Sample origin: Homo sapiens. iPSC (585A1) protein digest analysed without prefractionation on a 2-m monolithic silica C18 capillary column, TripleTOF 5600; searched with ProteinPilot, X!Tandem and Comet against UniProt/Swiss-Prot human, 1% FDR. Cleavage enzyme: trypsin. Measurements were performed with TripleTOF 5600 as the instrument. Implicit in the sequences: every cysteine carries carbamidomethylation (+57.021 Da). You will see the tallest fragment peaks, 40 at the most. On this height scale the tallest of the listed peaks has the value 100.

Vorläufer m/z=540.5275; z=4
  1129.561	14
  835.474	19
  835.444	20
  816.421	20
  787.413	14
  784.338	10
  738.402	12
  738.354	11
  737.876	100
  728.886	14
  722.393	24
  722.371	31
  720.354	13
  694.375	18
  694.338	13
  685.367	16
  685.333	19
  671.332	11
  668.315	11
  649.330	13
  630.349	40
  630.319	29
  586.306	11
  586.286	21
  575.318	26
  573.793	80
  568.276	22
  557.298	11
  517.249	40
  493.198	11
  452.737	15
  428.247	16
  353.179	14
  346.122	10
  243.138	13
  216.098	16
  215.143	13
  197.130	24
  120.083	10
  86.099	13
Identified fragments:
86.10 → L/I immonium
215.14 → a2
216.10 → int NT
243.14 → b2
353.18 → b3-H2O
428.25 → y3-NH3
517.25 → y8++
568.28 → b5-H2O
573.79 → y9++
586.29 → b5
630.32 → y10++
668.32 → b6-NH3
671.33 → y5-NH3
685.37 → b6
694.38 → y11++
728.89 → y12-H2O++
737.88 → y12++
787.41 → y13++
1129.56 → y9-NH3
Match: ELQNTVSQLLESEGWNRR
ID confidence: 90%
PTMs: none
Chemical formula: C91H147N29O32
Monoisotopic mass: 2158.0767 Da
Precursor mass error: +1.9 ppm
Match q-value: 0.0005
Source protein: tRNA methyltransferase 10 homolog C (TRMT10C, Q7L0Y3)
Neutral mass: 2158.081 Da
Order taken from the database: E1-L2, Q3-T5, E11-R18